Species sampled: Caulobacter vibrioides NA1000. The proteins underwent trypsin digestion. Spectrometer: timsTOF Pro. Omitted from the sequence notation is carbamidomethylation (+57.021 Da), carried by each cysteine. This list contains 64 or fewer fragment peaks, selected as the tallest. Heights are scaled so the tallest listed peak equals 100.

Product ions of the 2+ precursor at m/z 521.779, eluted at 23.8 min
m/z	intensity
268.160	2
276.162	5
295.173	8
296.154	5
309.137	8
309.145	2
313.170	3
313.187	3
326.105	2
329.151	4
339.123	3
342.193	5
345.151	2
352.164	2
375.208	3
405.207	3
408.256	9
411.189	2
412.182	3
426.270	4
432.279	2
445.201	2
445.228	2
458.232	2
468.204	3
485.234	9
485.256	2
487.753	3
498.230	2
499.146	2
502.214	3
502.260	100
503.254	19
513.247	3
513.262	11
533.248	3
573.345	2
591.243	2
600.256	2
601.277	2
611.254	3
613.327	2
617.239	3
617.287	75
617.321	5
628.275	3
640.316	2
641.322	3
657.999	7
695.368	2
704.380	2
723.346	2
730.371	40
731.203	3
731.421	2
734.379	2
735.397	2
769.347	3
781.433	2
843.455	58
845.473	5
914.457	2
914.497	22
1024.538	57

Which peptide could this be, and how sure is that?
{"QALIDPETR": "99%"}

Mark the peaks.
276.162 = y2 | 295.173 = b3-H2O | 309.145 = y5++ | 313.187 = b3 | 405.207 = y3 | 408.256 = b4-H2O | 426.270 = b4 | 485.234 = y4-NH3 | 502.260 = y4 | 513.262 = parent-NH3++ | 600.256 = y5-NH3 | 617.287 = y5 | 730.371 = y6 | 843.455 = y7 | 914.497 = y8

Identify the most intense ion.
The ion observed at m/z 502.260 is y4. It represents the last 4 residues (PETR), charge 1+.

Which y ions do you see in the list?
y2, y3, y4, y5, y6, y7 and y8.

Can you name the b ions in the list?
b3 and b4.

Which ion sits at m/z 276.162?
The ion at m/z 276.162 is y2, corresponding to the last 2 residues (TR), charge 1+.